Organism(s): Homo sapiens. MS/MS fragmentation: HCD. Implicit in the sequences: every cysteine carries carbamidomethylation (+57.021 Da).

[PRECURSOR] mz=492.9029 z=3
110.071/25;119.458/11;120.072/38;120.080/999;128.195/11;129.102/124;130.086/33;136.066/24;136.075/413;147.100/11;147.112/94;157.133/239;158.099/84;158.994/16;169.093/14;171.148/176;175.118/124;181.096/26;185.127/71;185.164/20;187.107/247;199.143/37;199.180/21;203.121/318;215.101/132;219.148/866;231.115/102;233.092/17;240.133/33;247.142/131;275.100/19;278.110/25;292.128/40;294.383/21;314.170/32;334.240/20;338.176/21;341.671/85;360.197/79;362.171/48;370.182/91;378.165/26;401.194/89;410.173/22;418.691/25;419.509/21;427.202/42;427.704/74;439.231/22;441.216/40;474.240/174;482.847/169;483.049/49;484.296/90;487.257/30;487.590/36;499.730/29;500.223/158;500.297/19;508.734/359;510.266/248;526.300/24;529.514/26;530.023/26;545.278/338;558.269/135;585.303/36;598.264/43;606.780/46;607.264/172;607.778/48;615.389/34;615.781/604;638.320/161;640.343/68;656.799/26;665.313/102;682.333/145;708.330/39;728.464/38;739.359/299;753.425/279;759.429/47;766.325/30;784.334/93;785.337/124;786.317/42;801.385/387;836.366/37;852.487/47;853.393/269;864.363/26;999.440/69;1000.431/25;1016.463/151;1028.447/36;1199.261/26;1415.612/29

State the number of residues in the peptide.
It contains 13 residues.

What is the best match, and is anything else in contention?
#1 FVDVYNGHANGQR - 0.99

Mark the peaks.
175.118 y1
360.197 y3
474.240 y4
545.278 y5
682.333 y6
341.671 y6^2+
739.359 y7
370.182 y7^2+
853.393 y8
427.202 y8^2+
1016.463 y9
508.734 y9^2+
558.269 y10^2+
615.781 y11^2+
665.313 y12^2+
247.142 b2
362.171 b3
836.366 y8-NH3
418.691 y8-NH3^2+
999.440 y9-NH3
500.223 y9-NH3^2+
606.780 y11-H2O^2+
607.264 y11-NH3^2+
656.799 y12-NH3^2+
219.148 a2
187.107 internal VD-CO
215.101 internal VD
278.110 internal YN
314.170 internal VDV
378.165 internal DVY
110.071 H immonium
120.080 F immonium
136.075 Y immonium

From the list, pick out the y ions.
y1, y3, y4, y5, y6, y7, y8, y9, y10, y11 and y12.

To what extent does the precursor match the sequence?
The calculated value is m/z 492.9041, and the resulting error is -2.5 ppm.